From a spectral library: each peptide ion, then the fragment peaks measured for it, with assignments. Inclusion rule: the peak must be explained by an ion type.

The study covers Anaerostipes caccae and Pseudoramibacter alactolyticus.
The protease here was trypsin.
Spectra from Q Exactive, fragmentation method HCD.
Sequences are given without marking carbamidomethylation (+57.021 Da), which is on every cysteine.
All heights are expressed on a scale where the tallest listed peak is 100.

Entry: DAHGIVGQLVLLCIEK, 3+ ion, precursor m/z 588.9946
129.1019	20.1 y1-H2O+
130.0866	9.2 y1-NH3+
147.1126	16.0 y1+
186.0870	15.3 GQ internal
199.1803	22.7 LL-CO internal
227.1751	13.3 LL internal
246.1273	6.9 LC-CO internal
258.1450	7.3 y2-H2O+
274.1210	9.7 LC internal
276.1559	10.7 y2+
381.1526	20.8 b4+
387.2054	11.7 LLC internal
389.2429	12.4 y3+
494.2358	23.4 b5+
549.2713	38.6 y4+
593.3078	31.2 b6+
650.3231	15.6 b7+
662.3543	47.6 y5+
775.4421	98.8 y6+
778.3843	100.0 b8+
874.5018	44.2 y7+
891.4677	33.5 b9+
990.5329	10.0 b10+
Chance of being right: 0.99

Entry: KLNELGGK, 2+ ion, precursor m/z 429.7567
84.0449	4.8 imm(E-H2O)
84.0814	100.0 imm(K-NH3)
86.0970	35.1 imm(L/I)
87.0560	7.7 imm(N)
101.1080	6.5 a1+
102.0551	4.3 imm(E)
129.1023	62.5 y1-H2O+
130.0862	9.3 y1-NH3+
147.1130	20.8 y1+
204.1339	5.0 y2+
261.1563	7.3 y3+
374.2392	6.8 y4+
421.2416	13.3 parent-NH3++
503.2789	6.0 y5+
617.3221	15.6 y6+
730.4004	16.0 y7+
Chance of being right: 0.99

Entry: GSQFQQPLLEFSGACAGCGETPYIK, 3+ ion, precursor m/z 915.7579
211.1441	13.0 PL internal
216.0980	7.2 SQ internal
233.1280	15.5 PY-CO internal
255.1092	9.5 b3-H2O+
257.1237	10.8 QQ internal
260.1970	18.5 y2+
261.1233	15.9 PY internal
273.1192	26.1 b3+
276.1337	9.5 QF internal
289.0965	8.7 GAC internal
374.2077	8.8 PYI internal
404.1906	12.2 QFQ internal
420.1868	19.7 b4+
453.2706	18.7 PLLE internal
520.3133	99.9 y4+
531.2262	10.5 b5-NH3+
548.2483	11.3 b5+
600.3420	9.2 PLLEF internal
621.3633	29.8 y5+
658.2971	12.4 b6-H2O+
659.2764	20.9 b6-NH3+
676.3055	30.0 b6+
807.4294	38.6 y7+
886.4378	14.5 b8+
967.4503	23.6 y8+
999.5297	16.4 b9+
1024.4766	100.0 y9+
1077.5089	7.6 y10-H2O+
1095.5122	56.8 y10+
1128.5670	14.1 b10+
1255.5380	40.4 y11+
1383.5985	21.2 y13+
1470.6509	19.0 y14+
1632.7523	6.7 b15-H2O+
1746.7456	7.2 y16+
Chance of being right: 0.99

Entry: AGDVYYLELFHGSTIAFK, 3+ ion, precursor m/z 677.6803
147.1129	19.0 y1+
215.1390	7.2 TI internal
235.1441	5.6 VY-CO internal
243.1336	11.8 LE internal
244.0928	100.0 b3+
263.1395	5.1 VY internal
272.1241	4.8 GDV internal
277.1547	8.3 y2-NH3+
294.1816	21.0 y2+
299.1392	31.5 YY-CO internal
315.1663	36.6 a4+
327.1336	22.9 YY internal
343.1613	15.4 b4+
356.2181	4.5 LEL internal
365.2176	16.2 y3+
378.1661	5.0 DVY internal
406.1954	11.8 YLE internal
430.7345	11.7 y8++
440.2189	9.3 YYL internal
478.3008	4.7 y4+
504.2701	7.5 y9++
519.2830	5.5 YLEL internal
560.8128	5.4 y10++
569.2603	6.4 YYLE internal
616.3271	5.3 y11-H2O++
616.8327	6.4 y11-H2O++ M+1
625.3287	11.7 y11++
666.3818	5.8 y6+
681.8753	21.9 y12++
723.4008	38.5 y7+
763.4088	20.3 y13++
844.9376	35.1 y14++
860.4610	43.9 y8+
885.4589	7.4 y15-H2O++
894.4771	9.1 y15++
980.5063	5.4 y17++
1007.5297	37.3 y9+
1120.6230	17.7 y10+
1232.6326	13.0 y11-NH3+
1249.6619	20.5 y11+
1362.7402	15.2 y12+
Chance of being right: 0.99